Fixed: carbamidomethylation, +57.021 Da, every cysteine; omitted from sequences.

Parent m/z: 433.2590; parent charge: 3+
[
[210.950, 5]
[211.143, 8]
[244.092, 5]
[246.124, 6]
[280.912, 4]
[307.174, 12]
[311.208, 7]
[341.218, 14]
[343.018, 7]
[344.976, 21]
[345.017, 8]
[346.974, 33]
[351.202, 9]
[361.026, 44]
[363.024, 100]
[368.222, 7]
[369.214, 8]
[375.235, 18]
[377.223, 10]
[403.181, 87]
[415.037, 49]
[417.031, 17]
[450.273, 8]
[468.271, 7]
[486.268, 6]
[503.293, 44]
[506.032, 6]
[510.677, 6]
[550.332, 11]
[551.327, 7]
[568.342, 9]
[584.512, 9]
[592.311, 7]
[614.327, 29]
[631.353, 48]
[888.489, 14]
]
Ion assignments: 369.214 int. PLGT, 375.235 y_2, 450.273 b_5-NH3, 486.268 y_3-NH3, 503.293 y_3, 550.332 b_6-H2O, 568.342 b_6, 614.327 y_4-NH3, 631.353 y_4, 888.489 y_7
Best hit: AKPLGTVQQK[Lactyl]R
ID confidence: highly likely, 90%
Modifications: lactylation on K10 | Theoretical neutral mass: 1296.7514 Da | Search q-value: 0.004 | From protein: HEAT repeat-containing protein 1 (HEATR1, Q9H583) | Protein positions: 1171-1181 | Protein's organism: Homo sapiens | Observed mass: 1296.755 Da | Order not fixed by the main ion series: A1-L4, G5-T6, K10-R11

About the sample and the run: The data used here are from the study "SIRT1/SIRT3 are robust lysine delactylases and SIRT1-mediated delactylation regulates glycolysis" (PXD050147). This one is from Homo sapiens. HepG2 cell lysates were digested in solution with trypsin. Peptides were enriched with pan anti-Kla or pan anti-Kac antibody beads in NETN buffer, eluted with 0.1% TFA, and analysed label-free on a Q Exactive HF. The sample: strain: HepG2; material: cells; health: hepatoblastoma; genotype: SIRT1 knockout; extract: lysine lactylation peptide enrichment (pan anti-Kla). Cleavage enzyme: trypsin. Peptides were fragmented with HCD and the spectra were recorded on Q Exactive HF.